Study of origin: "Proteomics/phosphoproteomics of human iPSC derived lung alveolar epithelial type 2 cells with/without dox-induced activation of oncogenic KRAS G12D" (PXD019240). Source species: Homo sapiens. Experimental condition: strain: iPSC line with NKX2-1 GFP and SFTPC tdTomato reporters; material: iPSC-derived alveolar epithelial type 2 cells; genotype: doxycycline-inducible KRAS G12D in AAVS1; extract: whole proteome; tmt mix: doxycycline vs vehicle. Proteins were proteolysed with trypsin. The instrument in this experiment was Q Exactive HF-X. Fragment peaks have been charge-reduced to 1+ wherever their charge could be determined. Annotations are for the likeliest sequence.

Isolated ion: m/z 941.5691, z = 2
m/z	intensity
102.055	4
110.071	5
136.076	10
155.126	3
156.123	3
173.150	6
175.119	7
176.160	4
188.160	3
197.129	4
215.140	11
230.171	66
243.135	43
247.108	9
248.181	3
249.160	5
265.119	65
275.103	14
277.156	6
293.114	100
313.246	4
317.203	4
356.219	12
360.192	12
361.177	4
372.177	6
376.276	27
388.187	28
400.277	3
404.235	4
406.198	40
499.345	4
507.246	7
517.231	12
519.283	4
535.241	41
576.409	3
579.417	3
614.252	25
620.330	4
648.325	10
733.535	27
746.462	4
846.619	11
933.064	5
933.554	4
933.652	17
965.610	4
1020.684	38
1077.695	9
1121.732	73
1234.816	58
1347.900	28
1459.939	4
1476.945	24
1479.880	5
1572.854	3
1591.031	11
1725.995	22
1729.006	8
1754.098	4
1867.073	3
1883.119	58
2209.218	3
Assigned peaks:
m/z 102.055: a1
m/z 136.076: imm. Y
m/z 197.129: internal IT-H2O
m/z 215.140: internal IT
m/z 230.171: whole tag
m/z 243.135: internal IE
m/z 249.160: internal YI-CO
m/z 265.119: a2
m/z 275.103: b2-H2O
m/z 277.156: internal YI
m/z 293.114: b2
m/z 356.219: internal IEI
m/z 376.276: y1
m/z 388.187: b3-H2O
m/z 406.198: b3
m/z 507.246: a4
m/z 517.231: b4-H2O
m/z 519.283: internal YIEI
m/z 535.241: b4
m/z 620.330: a5
m/z 648.325: b5
m/z 733.535: y2
m/z 846.619: y3
m/z 933.064: precursor-NH3^2+
m/z 933.652: y4
m/z 1020.684: y5
m/z 1121.732: y6
m/z 1234.816: y7
m/z 1347.900: y8
m/z 1476.945: y9
Best hit: EYIEIITSSIK[TMT6plex]K[TMT6plex]
ID confidence: high, 99%
Chemical formula: C81[13C]8H150N16[15N]2O25; Precursor error: +0.4 ppm; Bonds covered: 10 of 11; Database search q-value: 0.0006; From protein: Protein BRICK1 (BRK1, Q8WUW1); Position in protein: 20-31; Taxon: Homo sapiens